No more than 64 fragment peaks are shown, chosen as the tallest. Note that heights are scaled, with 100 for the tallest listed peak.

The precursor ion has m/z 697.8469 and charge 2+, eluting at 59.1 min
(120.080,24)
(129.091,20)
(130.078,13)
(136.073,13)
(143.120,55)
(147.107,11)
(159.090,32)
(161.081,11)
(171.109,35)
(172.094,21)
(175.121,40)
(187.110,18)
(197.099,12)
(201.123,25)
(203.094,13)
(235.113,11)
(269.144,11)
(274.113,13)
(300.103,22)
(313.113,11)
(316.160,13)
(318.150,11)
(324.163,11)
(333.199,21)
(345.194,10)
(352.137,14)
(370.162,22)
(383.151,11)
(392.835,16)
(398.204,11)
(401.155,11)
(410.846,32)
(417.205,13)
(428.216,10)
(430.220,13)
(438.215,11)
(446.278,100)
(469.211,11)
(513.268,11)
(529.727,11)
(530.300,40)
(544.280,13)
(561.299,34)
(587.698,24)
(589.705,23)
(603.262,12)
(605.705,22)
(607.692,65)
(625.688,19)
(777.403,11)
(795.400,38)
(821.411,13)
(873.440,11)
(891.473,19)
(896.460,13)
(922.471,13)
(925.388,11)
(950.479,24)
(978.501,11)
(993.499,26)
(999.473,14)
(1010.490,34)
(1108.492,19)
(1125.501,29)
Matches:
- GLVDNTSFDIGTR [almost certain, 99%]
Mods: none | Chemical formula: C59H95N17O22 | Monoisotopic mass: 1393.6838 Da | Error: -3.2 ppm | From protein: Diaminopimelate epimerase (dapF, Q8NP73) | Organism: Corynebacterium glutamicum | Measured neutral mass: 1393.679 Da | Residues the ladder does not order: G1-V3, S7-F8, I10-T12
Ions assigned:
120.080	immonium F
143.120	a2
175.121	y1
316.160	y3-NH3
398.204	y7^2+
446.278	y4
544.280	y5-NH3
561.299	y5
777.403	y7-H2O
795.400	y7
896.460	y8
1010.490	y9
1108.492	y10-NH3
1125.501	y10

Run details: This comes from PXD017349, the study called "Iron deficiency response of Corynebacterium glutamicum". The biological source of the sample is Corynebacterium glutamicum ATCC 13032. Recorded for this sample: strain: ATCC 13032; genotype: wild type; material: cells; medium: glucose minimal medium; time: late exponential phase; treatment: regular iron; dose: 36 µM iron. Peptides were produced with trypsin as the protease. The measurements were made on TripleTOF 6600.